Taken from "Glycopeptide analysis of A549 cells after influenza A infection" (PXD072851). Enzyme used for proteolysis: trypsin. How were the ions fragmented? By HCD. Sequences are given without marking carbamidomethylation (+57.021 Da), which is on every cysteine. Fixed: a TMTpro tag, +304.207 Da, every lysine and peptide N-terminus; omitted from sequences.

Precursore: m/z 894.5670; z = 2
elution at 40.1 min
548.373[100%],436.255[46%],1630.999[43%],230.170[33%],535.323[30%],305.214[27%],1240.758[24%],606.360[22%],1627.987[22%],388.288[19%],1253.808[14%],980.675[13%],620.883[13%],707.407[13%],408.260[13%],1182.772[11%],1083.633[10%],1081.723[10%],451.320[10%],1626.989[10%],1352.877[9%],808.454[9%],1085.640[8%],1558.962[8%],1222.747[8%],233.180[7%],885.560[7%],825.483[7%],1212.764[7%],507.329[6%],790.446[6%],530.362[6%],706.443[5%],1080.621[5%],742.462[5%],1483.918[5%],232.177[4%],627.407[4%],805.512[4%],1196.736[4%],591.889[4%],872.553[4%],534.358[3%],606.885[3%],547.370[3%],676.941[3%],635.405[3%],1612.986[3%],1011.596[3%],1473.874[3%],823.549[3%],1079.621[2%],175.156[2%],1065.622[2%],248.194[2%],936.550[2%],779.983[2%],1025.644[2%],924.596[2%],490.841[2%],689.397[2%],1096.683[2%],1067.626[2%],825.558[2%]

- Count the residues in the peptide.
  A total of 8 residues.

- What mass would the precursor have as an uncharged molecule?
  1787.119 Da, calculated as (m/z − 1.00728) × 2.

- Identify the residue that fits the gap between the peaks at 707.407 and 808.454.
  The residue matching the gap of 101.047 is threonine (T), residue mass 101.048.

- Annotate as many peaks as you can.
  - y2, 548.37
- b1, 436.26
- b2, 535.32
- cleaved tag, 305.21
- b6, 1240.76
- b3, 606.36
- y6, 1253.81
- y3, 980.68
- b6²⁺, 620.88
- b4, 707.41
- a1, 408.26
- y5, 1182.77
- y4, 1081.72
- y1, 451.32
- y7, 1352.88
- b5, 808.45
- b6-H2O, 1222.75
- p-H2O²⁺, 885.56
- a6, 1212.76
- a2, 507.33
- b5-H2O, 790.45
- y2-H2O, 530.36
- internal-ATTK, 706.44
- y6²⁺, 627.41
- y5²⁺, 591.89
- internal-TK, 534.36
- y7²⁺, 676.94
- internal-TTK, 635.41
- b4-H2O, 689.40

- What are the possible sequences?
  MVATTKPK (confidence 99%)

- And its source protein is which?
  Nucleolar and coiled-body phosphoprotein 1 (NOLC1, Q14978, Homo sapiens), residues 441 to 448.

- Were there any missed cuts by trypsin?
  The peptide contains none.

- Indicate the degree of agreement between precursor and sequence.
  +1.9 ppm, based on a calculated m/z of 894.5653.

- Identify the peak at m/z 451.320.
  The m/z 451.320 peak is y1, meaning the last residue (K), charge 1+.